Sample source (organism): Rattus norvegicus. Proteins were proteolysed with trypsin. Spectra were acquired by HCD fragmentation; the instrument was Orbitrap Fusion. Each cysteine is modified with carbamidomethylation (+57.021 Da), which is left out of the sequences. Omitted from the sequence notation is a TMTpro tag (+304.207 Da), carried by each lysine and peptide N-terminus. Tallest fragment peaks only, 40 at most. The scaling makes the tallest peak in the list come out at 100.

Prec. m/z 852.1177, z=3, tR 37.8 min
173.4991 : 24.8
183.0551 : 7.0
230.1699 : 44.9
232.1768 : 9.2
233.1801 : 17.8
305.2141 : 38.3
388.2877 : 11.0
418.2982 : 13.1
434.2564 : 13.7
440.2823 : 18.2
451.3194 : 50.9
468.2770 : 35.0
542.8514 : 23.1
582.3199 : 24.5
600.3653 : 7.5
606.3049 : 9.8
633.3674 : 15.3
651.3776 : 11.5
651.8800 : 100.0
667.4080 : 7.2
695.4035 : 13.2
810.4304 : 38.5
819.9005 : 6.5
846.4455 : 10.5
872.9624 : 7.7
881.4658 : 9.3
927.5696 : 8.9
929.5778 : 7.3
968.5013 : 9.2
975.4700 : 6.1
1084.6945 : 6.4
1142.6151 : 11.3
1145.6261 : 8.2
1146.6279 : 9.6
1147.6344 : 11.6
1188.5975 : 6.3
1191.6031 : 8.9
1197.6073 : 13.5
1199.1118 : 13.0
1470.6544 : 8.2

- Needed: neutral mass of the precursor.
  Take the m/z, subtract 1.00728, multiply what remains by 3, and you get 2553.331 Da.

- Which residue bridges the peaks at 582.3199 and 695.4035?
  The distance between the peaks is 113.0836, which fits the residue mass of leucine or isoleucine (L/I), 113.0841.

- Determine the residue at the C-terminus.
  The residue is lysine (K).

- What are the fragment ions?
  451.3194 y1 +K
1084.6945 y4 +SNK
542.8514 y4(2+)
600.3653 y5(2+) +D
872.9624 y10(2+)
468.2770 b1 +Y
582.3199 b2 +N
695.4035 b3 +L
810.4304 b4 +D
881.4658 b5 +A
968.5013 b6 +S
1470.6544 b10
440.2823 a1
667.4080 a3
846.4455 parent-NH3(3+)
305.2141 intact tag

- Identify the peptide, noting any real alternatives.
  YNLDASEEEDSNKK
Estimated probability: 99%

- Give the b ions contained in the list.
  b1, b2, b3, b4, b5, b6 and b10.

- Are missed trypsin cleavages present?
  1, after K13.